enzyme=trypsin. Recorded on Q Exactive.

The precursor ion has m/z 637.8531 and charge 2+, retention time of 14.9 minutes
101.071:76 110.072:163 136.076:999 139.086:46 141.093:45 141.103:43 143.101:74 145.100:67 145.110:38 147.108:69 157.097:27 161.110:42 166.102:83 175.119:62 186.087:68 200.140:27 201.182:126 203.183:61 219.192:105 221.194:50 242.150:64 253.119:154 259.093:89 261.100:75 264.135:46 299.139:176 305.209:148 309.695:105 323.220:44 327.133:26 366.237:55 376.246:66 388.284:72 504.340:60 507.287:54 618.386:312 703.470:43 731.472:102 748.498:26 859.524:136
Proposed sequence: K[iTRAQ8plex]ANLQYYA (uncertain) / [iTRAQ8plex]-KANLQYYA (outside chance)
These differ only in where the modification sits.
Observed mass: 1273.692 Da
What each peak is for the first candidate: 253.119 -> y2; 504.340 -> b2; 618.386 -> b3; 731.472 -> b4; 366.237 -> b4++; 859.524 -> b5; 703.470 -> a4; 186.087 -> int(AN); 242.150 -> int(LQ); 299.139 -> int(YY-CO); 327.133 -> int(YY); 101.071 -> imm Q; 136.076 -> imm Y; 305.209 -> intact tag